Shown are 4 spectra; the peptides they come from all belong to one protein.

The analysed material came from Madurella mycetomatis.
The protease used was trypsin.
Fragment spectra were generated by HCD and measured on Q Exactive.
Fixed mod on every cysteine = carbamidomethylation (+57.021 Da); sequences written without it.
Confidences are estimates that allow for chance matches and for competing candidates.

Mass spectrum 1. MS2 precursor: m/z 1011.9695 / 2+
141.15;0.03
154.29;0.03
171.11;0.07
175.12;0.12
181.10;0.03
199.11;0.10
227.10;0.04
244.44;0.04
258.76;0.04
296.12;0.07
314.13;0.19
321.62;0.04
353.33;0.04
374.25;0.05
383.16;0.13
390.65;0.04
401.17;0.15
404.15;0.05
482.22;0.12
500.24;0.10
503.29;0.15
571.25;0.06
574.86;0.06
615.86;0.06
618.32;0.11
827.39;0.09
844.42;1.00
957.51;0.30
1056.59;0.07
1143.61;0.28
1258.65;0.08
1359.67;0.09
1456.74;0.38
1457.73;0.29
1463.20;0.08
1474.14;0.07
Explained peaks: PT-CO internal (171.11) | y1 (175.12) | PT-H2O internal (181.10) | PT internal (199.11) | PE internal (227.10) | PTD-H2O internal (296.12) | PTD internal (314.13) | y3 (374.25) | PTDS internal (401.17) | b3 (404.15) | PTDSV internal (500.24) | y4 (503.29) | y5 (618.32) | y7-NH3 (827.39) | y7 (844.42) | y8 (957.51) | y9 (1056.59) | y10 (1143.61) | y11 (1258.65) | y12 (1359.67) | y13 (1456.74)
Putative peptide: (pyro)-QEYYPTDSVIPEDEKAR
Posterior probability: 0.99

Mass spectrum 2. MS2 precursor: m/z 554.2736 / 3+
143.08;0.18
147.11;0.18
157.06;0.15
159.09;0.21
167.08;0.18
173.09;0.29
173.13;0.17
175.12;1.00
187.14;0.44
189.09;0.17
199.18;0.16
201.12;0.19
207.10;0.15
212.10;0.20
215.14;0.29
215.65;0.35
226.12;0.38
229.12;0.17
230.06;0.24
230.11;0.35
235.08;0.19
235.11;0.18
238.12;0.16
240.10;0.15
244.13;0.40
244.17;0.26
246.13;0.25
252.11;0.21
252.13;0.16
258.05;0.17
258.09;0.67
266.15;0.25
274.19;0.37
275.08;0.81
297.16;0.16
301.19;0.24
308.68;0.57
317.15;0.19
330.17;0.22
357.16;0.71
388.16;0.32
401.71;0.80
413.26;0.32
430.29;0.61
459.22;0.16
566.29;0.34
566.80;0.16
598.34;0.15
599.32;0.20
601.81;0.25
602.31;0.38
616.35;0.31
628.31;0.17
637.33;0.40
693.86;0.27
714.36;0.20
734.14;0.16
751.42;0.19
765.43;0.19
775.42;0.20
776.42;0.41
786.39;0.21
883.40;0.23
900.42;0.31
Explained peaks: AA internal (143.08) | AT internal (173.09) | y1 (175.12) | TL-CO internal (187.14) | LD-CO internal (201.12) | TL internal (215.14) | y3++ (215.65) | AAT-H2O internal (226.12) | LD internal (229.12) | AAT internal (244.13) | b2-NH3 (258.05) | b2 (275.08) | y5++ (308.68) | TLD internal (330.17) | b3 (388.16) | y7++ (401.71) | y3-NH3 (413.26) | y3 (430.29) | y8++ (459.22) | y10++ (566.29) | y5-H2O (598.34) | y5-NH3 (599.32) | y11++ (601.81) | y5 (616.35) | y12-H2O++ (628.31) | y12++ (637.33) | y13++ (693.86) | y6-NH3 (714.36) | y8-NH3 (900.42)
Putative peptide: NCIAATLDADADVRR
Posterior probability: 0.99

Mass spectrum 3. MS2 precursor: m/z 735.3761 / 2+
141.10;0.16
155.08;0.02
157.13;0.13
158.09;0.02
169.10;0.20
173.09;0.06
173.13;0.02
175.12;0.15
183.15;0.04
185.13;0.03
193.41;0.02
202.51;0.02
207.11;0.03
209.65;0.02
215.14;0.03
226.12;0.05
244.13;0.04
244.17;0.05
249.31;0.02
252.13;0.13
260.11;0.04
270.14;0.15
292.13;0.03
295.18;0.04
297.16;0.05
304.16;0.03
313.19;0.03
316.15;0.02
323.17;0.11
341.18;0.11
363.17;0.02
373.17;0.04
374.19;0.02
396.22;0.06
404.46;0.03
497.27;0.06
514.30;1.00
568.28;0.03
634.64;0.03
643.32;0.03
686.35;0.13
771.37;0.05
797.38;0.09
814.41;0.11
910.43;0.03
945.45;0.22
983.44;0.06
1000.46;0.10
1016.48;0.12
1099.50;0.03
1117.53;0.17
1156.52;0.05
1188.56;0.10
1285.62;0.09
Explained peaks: PA-CO internal (141.10) | AT-H2O internal (155.08) | a2 (157.13) | y1-NH3 (158.09) | PA internal (169.10) | AT internal (173.09) | y1 (175.12) | b2 (185.13) | ATA-H2O internal (226.12) | ATA internal (244.13) | PAT-H2O internal (252.13) | MQ internal (260.11) | PAT internal (270.14) | y2 (304.16) | PATA internal (341.18) | y4-NH3 (497.27) | y4 (514.30) | y12++ (643.32) | y6 (686.35) | y7-NH3 (797.38) | y7 (814.41) | y8 (945.45) | y9 (1016.48) | y10 (1117.53) | y11 (1188.56) | y12 (1285.62)
Putative peptide: AIPATAMQGDPLER
Posterior probability: 0.99

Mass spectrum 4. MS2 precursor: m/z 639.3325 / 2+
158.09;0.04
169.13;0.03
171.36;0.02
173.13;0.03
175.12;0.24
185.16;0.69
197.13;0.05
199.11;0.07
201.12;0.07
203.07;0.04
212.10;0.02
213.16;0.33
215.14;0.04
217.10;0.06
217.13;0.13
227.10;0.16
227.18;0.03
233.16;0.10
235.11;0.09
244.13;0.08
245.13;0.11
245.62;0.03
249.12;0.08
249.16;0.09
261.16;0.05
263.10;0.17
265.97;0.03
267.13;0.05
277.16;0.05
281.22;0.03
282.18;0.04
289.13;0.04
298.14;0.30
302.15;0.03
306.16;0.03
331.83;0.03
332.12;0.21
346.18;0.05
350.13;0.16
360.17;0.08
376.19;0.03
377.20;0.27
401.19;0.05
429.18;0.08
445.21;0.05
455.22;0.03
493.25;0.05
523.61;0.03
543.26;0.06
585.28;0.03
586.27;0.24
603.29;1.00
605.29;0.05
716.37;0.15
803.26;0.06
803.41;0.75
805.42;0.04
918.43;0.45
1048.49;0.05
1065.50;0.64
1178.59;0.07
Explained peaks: y1-NH3 (158.09) | SL-CO internal (173.13) | y1 (175.12) | a2 (185.16) | PE-CO internal (199.11) | SL internal (201.12) | DS internal (203.07) | b2 (213.16) | PE internal (227.10) | LF-CO internal (233.16) | FD-CO internal (235.11) | LF internal (261.16) | FD internal (263.10) | y2-NH3 (289.13) | PEA internal (298.14) | y5++ (302.15) | y2 (306.16) | FDS-H2O internal (332.12) | FDS internal (350.13) | y3-NH3 (360.17) | LFD internal (376.19) | y3 (377.20) | PEAM internal (429.18) | y5-H2O (585.28) | y5-NH3 (586.27) | y5 (603.29) | y6 (716.37) | y7 (803.41) | y8 (918.43) | y9 (1065.50) | y10 (1178.59)
Putative peptide: VLFDSLPEAMR
Posterior probability: 0.99

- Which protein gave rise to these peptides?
  Nonsense-mediated mRNA decay protein 5 (MMYC01_208318, A0A175VXH3).

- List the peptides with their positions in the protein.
  NCIAATLDADADVRR (8-22), QEYYPTDSVIPEDEKAR (72-88), AIPATAMQGDPLER (239-252), VLFDSLPEAMR (887-897).

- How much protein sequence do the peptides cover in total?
  57 of 1056 residues, which is 5%.